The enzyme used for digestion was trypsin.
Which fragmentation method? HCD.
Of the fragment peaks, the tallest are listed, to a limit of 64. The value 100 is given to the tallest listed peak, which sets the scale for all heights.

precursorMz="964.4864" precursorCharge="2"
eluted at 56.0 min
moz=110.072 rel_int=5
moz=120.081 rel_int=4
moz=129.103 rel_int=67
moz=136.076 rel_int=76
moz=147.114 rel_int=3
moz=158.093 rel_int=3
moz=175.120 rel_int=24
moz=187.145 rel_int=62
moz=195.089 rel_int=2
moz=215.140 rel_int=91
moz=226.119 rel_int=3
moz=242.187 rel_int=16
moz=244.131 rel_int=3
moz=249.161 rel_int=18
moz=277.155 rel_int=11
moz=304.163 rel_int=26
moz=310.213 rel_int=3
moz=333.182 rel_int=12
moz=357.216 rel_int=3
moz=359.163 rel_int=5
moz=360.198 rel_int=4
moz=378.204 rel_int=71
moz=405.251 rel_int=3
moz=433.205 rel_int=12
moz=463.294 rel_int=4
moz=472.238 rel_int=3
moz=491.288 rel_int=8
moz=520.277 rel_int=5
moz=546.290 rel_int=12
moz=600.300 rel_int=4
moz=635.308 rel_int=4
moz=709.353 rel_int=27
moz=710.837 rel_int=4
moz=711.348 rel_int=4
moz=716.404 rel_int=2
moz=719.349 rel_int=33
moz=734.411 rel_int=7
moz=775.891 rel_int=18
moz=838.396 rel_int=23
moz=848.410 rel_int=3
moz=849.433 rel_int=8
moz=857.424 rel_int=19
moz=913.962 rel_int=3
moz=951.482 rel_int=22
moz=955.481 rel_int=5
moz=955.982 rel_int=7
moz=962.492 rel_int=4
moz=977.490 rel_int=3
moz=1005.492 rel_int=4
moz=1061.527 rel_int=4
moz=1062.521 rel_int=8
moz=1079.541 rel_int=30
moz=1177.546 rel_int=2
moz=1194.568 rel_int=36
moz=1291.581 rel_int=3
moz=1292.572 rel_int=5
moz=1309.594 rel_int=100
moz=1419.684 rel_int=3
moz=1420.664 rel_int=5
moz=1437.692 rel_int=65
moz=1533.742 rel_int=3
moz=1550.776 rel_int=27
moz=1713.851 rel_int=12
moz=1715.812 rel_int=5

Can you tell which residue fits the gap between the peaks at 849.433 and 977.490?
Spacing 128.057 -> glutamine (Q), residue mass 128.059.

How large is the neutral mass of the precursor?
Mass (neutral) 1926.958 Da, computed as (m/z − 1.00728) × 2.

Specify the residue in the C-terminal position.
Arginine, R.

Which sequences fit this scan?
TLYLKDDQLEYLEER (confident, 99%)

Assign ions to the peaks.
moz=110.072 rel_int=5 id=?
moz=120.081 rel_int=4 id=?
moz=129.103 rel_int=67 id=?
moz=136.076 rel_int=76 id=imm Y
moz=147.114 rel_int=3 id=?
moz=158.093 rel_int=3 id=y1-NH3
moz=175.120 rel_int=24 id=y1
moz=187.145 rel_int=62 id=a2
moz=195.089 rel_int=2 id=?
moz=215.140 rel_int=91 id=b2
moz=226.119 rel_int=3 id=?
moz=242.187 rel_int=16 id=internal LK
moz=244.131 rel_int=3 id=internal KD
moz=249.161 rel_int=18 id=internal LY-CO
moz=277.155 rel_int=11 id=internal LY
moz=304.163 rel_int=26 id=y2
moz=310.213 rel_int=3 id=?
moz=333.182 rel_int=12 id=?
moz=357.216 rel_int=3 id=internal LKD
moz=359.163 rel_int=5 id=?
moz=360.198 rel_int=4 id=?
moz=378.204 rel_int=71 id=b3
moz=405.251 rel_int=3 id=internal YLK
moz=433.205 rel_int=12 id=y3
moz=463.294 rel_int=4 id=a4
moz=472.238 rel_int=3 id=internal LKDD
moz=491.288 rel_int=8 id=b4
moz=520.277 rel_int=5 id=internal YLKD
moz=546.290 rel_int=12 id=y4
moz=600.300 rel_int=4 id=?
moz=635.308 rel_int=4 id=?
moz=709.353 rel_int=27 id=y5
moz=710.837 rel_int=4 id=y11-NH3(2+)
moz=711.348 rel_int=4 id=?
moz=716.404 rel_int=2 id=b6-H2O
moz=719.349 rel_int=33 id=y11(2+)
moz=734.411 rel_int=7 id=b6
moz=775.891 rel_int=18 id=y12(2+)
moz=838.396 rel_int=23 id=y6
moz=848.410 rel_int=3 id=y13-H2O(2+)
moz=849.433 rel_int=8 id=b7
moz=857.424 rel_int=19 id=y13(2+)
moz=913.962 rel_int=3 id=y14(2+)
moz=951.482 rel_int=22 id=y7
moz=955.481 rel_int=5 id=p-H2O(2+)
moz=955.982 rel_int=7 id=p-NH3(2+)
moz=962.492 rel_int=4 id=?
moz=977.490 rel_int=3 id=b8
moz=1005.492 rel_int=4 id=?
moz=1061.527 rel_int=4 id=y8-H2O
moz=1062.521 rel_int=8 id=y8-NH3
moz=1079.541 rel_int=30 id=y8
moz=1177.546 rel_int=2 id=y9-NH3
moz=1194.568 rel_int=36 id=y9
moz=1291.581 rel_int=3 id=y10-H2O
moz=1292.572 rel_int=5 id=y10-NH3
moz=1309.594 rel_int=100 id=y10
moz=1419.684 rel_int=3 id=y11-H2O
moz=1420.664 rel_int=5 id=y11-NH3
moz=1437.692 rel_int=65 id=y11
moz=1533.742 rel_int=3 id=y12-NH3
moz=1550.776 rel_int=27 id=y12
moz=1713.851 rel_int=12 id=y13
moz=1715.812 rel_int=5 id=?

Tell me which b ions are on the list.
b2, b3, b4, b6, b7 and b8.

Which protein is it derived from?
Heat shock protein 90 (LOC100125696, F4Y594), residues 176 to 190; it is shared, with other genes numbering 6.

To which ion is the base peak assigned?
The identity of the m/z 1309.594 peak is y10: the last 10 residues (DDQLEYLEER), charge 1+.